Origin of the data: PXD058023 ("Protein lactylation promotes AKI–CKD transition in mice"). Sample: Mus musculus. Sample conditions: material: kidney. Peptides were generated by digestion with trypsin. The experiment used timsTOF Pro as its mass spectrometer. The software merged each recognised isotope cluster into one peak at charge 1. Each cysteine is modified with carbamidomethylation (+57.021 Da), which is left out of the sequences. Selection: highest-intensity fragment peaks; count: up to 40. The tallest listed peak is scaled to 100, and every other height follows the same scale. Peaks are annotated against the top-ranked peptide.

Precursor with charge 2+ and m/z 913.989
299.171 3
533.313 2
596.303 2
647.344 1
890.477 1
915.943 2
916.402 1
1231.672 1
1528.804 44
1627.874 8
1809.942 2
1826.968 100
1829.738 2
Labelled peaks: 299.171 (b3) | 533.313 (y4) | 596.303 (b6) | 1231.672 (y9) | 1528.804 (y12) | 1627.874 (y13) | 1826.968 (parent)
Possible identities: {"AQVPAEQK(+86.04)ELNIICK": "40%", "another sequence or form": "60%"}
Neutral mass: 1825.963 Da